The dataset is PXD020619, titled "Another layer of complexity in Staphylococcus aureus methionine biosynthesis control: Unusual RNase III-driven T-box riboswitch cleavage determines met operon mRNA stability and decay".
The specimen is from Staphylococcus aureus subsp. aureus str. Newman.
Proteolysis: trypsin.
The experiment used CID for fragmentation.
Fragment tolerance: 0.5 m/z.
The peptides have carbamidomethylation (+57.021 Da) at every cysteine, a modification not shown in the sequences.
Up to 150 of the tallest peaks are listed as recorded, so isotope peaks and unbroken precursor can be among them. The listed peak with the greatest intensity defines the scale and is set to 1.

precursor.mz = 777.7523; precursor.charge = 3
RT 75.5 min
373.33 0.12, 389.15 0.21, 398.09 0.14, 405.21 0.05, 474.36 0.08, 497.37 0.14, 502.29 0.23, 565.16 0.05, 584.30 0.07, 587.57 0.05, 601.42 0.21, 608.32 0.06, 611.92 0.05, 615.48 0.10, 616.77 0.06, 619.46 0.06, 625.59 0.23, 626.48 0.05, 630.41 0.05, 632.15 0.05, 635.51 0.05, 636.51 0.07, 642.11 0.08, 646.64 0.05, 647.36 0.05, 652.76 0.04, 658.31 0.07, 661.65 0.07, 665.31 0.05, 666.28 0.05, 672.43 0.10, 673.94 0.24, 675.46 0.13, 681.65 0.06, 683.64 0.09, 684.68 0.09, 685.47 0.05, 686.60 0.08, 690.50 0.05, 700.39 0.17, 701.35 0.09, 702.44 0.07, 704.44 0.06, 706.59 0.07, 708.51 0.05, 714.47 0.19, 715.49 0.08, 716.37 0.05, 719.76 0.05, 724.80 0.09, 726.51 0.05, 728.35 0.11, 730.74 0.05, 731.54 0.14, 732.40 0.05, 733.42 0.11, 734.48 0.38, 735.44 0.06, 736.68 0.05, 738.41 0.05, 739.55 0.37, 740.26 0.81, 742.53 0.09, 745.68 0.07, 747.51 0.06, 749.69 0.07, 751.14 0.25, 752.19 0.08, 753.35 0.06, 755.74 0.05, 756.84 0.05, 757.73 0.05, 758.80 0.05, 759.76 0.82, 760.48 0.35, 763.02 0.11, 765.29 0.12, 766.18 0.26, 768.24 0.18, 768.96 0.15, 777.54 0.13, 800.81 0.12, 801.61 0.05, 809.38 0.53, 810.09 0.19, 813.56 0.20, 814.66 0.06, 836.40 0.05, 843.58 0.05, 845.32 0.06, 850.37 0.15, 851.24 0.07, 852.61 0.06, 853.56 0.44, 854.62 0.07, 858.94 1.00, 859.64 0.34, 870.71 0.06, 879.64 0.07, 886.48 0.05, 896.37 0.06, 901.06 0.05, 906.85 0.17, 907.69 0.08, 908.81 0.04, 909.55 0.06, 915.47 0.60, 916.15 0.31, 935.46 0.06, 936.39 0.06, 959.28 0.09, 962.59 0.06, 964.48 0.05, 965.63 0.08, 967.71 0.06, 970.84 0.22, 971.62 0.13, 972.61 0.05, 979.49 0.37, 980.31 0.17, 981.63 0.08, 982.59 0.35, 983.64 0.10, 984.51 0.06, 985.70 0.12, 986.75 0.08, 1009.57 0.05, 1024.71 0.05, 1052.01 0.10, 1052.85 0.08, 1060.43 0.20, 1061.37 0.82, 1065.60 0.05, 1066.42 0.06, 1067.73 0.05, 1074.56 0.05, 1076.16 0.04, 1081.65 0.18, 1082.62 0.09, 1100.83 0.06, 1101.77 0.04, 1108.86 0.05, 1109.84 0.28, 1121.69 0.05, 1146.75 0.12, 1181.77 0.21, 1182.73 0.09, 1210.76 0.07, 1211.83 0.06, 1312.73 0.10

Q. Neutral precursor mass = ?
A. Mass (neutral) 2330.235 Da, computed as (m/z − 1.00728) × 3.

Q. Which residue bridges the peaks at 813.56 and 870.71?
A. Peak-to-peak difference 57.15; matches glycine (G), residue mass 57.02.

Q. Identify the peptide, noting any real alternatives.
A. IPYQIVVGDK[Label:13C(6)15N(2)]EVENNQVNVR[Label:13C(6)15N(4)]
Est. probability: 0.99

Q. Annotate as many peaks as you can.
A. y4 (497.37), b4 (502.29), b5 (615.48), y5 (625.59), y5 isotope (626.48), y11^2 (673.94), b12^2 (675.46), b6 (714.47), b6 isotope (715.49), y6 (739.55), b13^2 or y19^3 (740.26), y13^2 (759.76), y14^2 (809.38), b7 (813.56), b7 isotope (814.66), y7 (853.56), y7 isotope (854.62), y15^2 (858.94), b8 (870.71), y16^2 (915.47), y17^2 (979.49), y8 (982.59), y8 isotope (983.64), b9 (985.70), b9 isotope (986.75), y18^2 (1061.37), y9 (1081.65), y9 isotope (1082.62), y19^2 (1109.84), b10 (1121.69), y10 (1210.76), y10 isotope (1211.83)